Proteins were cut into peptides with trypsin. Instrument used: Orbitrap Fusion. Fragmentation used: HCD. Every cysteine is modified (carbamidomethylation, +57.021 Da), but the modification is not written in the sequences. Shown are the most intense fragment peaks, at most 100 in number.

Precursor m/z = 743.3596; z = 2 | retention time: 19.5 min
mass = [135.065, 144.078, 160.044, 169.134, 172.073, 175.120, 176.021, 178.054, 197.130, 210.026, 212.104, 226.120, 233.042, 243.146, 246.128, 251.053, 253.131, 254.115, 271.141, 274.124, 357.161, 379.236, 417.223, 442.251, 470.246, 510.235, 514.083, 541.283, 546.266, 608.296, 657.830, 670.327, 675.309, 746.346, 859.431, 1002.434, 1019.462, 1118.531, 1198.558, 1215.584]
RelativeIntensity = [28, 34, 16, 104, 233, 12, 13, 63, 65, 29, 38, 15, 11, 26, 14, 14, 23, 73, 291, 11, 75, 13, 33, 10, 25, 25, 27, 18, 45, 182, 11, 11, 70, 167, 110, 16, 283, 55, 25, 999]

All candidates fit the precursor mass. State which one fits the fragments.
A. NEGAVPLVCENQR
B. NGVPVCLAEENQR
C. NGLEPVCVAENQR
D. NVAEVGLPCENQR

Option B: NGVPVCLAEENQR.

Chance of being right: 99%
Fragment matches:
y10	1215.58
b3	271.14
y8	1019.46
b2	172.07
y10^2	608.30
y6	746.35
y7	859.43
VP-CO internal	169.13
PVC internal	357.16
b3-NH3	254.12
y5	675.31
VP internal	197.13
y9	1118.53
y4	546.27
a2	144.08
y3	417.22
a3	243.15
PVCL internal	470.25
y10-NH3	1198.56
y8^2	510.24
b3-H2O	253.13
PVCLA internal	541.28
y8-NH3	1002.43
CL-CO internal	246.13
y1	175.12
PVCLAE internal	670.33
CL internal	274.12
y11^2	657.83